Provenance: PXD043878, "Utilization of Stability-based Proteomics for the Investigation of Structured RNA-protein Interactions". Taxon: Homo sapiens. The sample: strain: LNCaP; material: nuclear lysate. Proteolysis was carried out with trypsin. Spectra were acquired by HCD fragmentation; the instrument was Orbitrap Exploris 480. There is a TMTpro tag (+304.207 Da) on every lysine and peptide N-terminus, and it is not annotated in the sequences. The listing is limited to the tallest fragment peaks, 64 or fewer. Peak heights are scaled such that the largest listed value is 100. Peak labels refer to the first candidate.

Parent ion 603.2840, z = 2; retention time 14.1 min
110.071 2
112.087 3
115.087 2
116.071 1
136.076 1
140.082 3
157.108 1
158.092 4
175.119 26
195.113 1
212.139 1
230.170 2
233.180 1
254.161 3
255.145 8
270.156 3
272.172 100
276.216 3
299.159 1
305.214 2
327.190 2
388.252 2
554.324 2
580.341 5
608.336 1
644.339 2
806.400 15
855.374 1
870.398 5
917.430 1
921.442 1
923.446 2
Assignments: 112.087 = imm(R-17); 136.076 = imm(Y); 157.108 = y1-18; 158.092 = y1-17; 175.119 = y1; 254.161 = y2-18; 255.145 = y2-17; 272.172 = y2; 305.214 = intact tag; 608.336 = b3-64; 644.339 = a3; 870.398 = b5-64
Call: M(+15.99)GYM(+15.99)DPR
Match confidence: 90%
Elemental formula: C44[13C]7H81N11[15N]2O16S2
Monoisotopic mass: 1204.5541 Da
Precursor error: -0.6 ppm
Intensity explained: 75%
Bonds covered: 2 of 6
Source protein: Splicing factor, proline- and glutamine-rich (SFPQ, P23246)
Position in protein: 600-606
Protein's organism: Homo sapiens